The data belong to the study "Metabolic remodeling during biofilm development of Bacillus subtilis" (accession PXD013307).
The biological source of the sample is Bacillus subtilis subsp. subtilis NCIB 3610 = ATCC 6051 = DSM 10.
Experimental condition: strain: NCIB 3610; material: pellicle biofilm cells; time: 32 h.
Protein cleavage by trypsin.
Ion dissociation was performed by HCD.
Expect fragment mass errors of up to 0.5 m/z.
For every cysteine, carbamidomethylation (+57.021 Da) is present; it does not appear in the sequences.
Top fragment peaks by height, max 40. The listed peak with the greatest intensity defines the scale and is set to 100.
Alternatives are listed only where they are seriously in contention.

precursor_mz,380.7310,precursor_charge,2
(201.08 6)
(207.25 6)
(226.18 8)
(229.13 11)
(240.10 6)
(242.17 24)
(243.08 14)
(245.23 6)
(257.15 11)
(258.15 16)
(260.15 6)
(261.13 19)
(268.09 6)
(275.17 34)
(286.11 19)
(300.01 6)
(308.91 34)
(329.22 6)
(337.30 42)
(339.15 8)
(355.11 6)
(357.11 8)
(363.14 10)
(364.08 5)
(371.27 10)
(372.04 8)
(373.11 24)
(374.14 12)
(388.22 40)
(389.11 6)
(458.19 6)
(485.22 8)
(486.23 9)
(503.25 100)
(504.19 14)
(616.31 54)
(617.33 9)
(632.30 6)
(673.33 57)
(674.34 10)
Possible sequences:
1. SGLDLKK - 0.99
Modifications: none
Chemical formula: C33H61N9O11
Protein match: Uncharacterized protein YusI (yusI, O32175)
Location: 50-56
Observed mass: 759.447 Da
Stretches of unproven order: none
Fragment annotation: 275.17 is y2 | 388.22 is y3 | 503.25 is y4 | 616.31 is y5 | 308.91 is y5 2+ | 673.33 is y6 | 337.30 is y6 2+ | 373.11 is b4 | 486.23 is b5 | 257.15 is y2-H2O | 485.22 is y4-H2O | 240.10 is b3-H2O | 355.11 is b4-H2O | 458.19 is a5 | 258.15 is b3 or y2-NH3 | 389.11 is y3 13C | 504.19 is y4 13C | 617.33 is y5 13C | 674.34 is y6 13C